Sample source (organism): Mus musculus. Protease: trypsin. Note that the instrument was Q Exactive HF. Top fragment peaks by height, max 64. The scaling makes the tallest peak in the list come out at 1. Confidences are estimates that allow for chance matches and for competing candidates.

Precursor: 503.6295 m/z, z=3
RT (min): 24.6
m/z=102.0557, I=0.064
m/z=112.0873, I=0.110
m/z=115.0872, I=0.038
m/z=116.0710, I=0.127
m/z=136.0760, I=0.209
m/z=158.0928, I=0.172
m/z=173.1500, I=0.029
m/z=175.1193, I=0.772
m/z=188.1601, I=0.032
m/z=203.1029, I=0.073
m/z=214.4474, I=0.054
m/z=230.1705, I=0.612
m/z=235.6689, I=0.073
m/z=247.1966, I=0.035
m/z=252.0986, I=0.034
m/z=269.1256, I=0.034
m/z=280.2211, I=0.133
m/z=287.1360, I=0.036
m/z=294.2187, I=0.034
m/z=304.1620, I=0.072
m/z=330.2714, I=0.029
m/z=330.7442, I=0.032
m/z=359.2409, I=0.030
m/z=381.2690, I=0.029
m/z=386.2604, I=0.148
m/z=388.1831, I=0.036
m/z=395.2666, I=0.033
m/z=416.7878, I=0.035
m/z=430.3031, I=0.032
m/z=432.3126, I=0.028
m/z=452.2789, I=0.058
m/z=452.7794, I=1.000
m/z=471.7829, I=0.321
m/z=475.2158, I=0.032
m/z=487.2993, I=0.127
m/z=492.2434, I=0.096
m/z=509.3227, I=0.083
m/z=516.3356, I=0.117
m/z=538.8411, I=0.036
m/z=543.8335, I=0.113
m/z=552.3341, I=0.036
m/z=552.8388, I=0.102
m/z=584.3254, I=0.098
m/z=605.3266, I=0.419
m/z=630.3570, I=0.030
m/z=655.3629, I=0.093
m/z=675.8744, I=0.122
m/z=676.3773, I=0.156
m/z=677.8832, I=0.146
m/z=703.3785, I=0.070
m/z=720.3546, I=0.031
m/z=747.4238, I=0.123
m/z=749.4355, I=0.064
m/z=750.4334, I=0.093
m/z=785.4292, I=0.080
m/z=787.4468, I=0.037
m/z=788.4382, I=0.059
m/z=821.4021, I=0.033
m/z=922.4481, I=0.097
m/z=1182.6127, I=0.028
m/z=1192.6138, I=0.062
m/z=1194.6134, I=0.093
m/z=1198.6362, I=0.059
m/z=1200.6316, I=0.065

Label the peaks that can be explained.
{"175.1193": "y1 +R", "304.1620": "y2 +E", "492.2434": "y4 +ST", "605.3266": "y5 +I", "720.3546": "y6 +D", "821.4021": "y7 +T", "922.4481": "y8 +T", "294.2187": "b1++ +(tmt)-K(tmt)", "395.2666": "b3++ +TT", "452.7794": "b4++ +D", "509.3227": "b5++ +I", "552.8388": "b6++ +S", "158.0928": "y1-NH3", "287.1360": "y2-NH3", "388.1831": "y3-NH3", "475.2158": "y4-NH3", "386.2604": "b3-H2O++", "543.8335": "b6-H2O++", "203.1029": "TT internal", "102.0557": "imm(E)", "112.0873": "imm(R-NH3)", "230.1705": "cleaved tag"}

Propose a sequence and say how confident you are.
(tmt)-K(tmt)TTDISTER
Estimated probability: 99%

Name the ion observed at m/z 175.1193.
The peak at m/z 175.1193 is y1: the last residue (R), charge 1+.

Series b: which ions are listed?
b1, b3, b4, b5 and b6.

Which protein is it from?
Titin (Ttn, A2ASS6), residues 794 to 802.

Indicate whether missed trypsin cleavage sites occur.
1 in total, after K1.